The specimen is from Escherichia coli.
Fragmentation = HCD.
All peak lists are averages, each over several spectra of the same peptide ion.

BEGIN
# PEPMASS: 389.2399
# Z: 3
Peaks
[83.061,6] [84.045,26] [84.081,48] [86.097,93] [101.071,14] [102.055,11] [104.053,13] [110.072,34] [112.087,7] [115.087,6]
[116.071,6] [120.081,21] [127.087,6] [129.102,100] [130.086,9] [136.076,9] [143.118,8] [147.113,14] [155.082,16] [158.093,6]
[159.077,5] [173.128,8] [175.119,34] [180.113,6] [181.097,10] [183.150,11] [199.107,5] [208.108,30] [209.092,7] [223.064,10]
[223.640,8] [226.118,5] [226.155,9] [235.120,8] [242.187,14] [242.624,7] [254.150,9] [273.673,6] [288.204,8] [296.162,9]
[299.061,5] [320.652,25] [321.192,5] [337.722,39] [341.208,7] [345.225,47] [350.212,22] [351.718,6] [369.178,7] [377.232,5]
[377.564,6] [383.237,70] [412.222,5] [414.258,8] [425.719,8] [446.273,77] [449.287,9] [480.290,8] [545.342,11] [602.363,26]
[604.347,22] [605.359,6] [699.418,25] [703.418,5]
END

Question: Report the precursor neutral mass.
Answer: Computed: 1164.698 Da. Method: (m/z − 1.00728) × 3.

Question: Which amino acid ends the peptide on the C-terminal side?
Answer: That is arginine (R).

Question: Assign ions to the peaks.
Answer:
| m/z | ion |
|---|---|
| 175.119 | y1 |
| 288.204 | y2 |
| 345.225 | y3 |
| 446.273 | y4 |
| 223.640 | y4++ |
| 545.342 | y5 |
| 602.363 | y6 |
| 699.418 | y7 |
| 350.212 | y7++ |
| 414.258 | y8++ |
| 226.118 | b2 |
| 158.093 | y1-NH3 |
| 341.208 | y7-H2O++ |
| 208.108 | b2-H2O |
| 209.092 | b2-NH3 |
| 321.192 | b3-H2O |
| 449.287 | b4-H2O |
| 273.673 | b5-H2O++ |
| 604.347 | b6-NH3 |
| 703.418 | b7-NH3 |
| 351.718 | b7-H2O++ |
| 101.071 | a1 |
| 383.237 | precursor-H2O+++ |
| 127.087 | internal PG-CO |
| 155.082 | internal PG |
| 159.077 | internal TG |
| 226.155 | internal KP |
| 242.187 | internal LK |
| 254.150 | internal PGV |
| 412.222 | internal PGVTG |
| 84.045 | immonium Q-NH3 |
| 84.081 | immonium K-NH3 |
| 86.097 | immonium L/I |
| 112.087 | immonium R-NH3 |
| 605.359 | b6-NH3 13C |

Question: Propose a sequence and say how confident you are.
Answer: QPLKPGVTGIR
Confidence: 0.99